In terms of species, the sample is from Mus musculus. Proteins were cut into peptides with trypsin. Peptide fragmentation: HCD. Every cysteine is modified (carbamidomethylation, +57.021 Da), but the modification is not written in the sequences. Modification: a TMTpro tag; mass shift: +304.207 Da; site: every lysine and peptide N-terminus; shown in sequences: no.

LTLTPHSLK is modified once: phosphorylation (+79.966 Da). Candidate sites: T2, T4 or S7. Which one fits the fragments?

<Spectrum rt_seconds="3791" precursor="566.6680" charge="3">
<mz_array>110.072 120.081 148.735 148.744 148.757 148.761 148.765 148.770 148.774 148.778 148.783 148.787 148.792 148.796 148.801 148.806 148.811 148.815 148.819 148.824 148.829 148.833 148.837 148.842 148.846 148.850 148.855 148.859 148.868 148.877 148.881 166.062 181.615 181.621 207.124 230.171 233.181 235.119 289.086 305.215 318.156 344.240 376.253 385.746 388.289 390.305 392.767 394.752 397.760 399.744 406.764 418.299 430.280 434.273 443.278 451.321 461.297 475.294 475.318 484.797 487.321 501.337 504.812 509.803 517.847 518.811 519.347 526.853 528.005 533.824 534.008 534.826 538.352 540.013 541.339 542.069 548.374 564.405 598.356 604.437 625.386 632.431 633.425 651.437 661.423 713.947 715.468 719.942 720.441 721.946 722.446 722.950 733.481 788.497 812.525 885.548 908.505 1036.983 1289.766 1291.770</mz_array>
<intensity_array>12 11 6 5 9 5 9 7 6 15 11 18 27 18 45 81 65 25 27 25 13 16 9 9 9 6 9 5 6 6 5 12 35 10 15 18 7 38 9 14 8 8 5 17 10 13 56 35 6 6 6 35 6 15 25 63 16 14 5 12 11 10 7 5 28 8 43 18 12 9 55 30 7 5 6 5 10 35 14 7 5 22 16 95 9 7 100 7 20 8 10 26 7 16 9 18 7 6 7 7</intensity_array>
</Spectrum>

The modification resides on T4; written in full, LTLT(ph)PHSLK. It is T4, and not T2, that fits b2 at 519.347 and b3 at 632.431. The signal assigned to y4^2+ at 394.752, y5^2+ at 443.278 and y3 at 651.437 is compatible with T4 and not with S7.

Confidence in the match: 0.99
Labelled peaks:
110.072 → imm(H)
305.215 → intact tag
385.746 → y4-H2O^2+
390.305 → a1
394.752 → y4^2+
418.299 → b1
434.273 → y5-H2O^2+
443.278 → y5^2+
451.321 → y1
475.294 → b6-H3PO4^2+
484.797 → y6-H3PO4^2+
501.337 → b2-H2O
518.811 → b7-H3PO4^2+
519.347 → b2
534.008 → precursor-H3PO4^3+
541.339 → y7-H3PO4^2+
564.405 → y2
604.437 → a3
632.431 → b3
633.425 → y3-H2O
651.437 → y3
715.468 → b4-H3PO4
788.497 → y4
812.525 → b5-H3PO4
885.548 → y5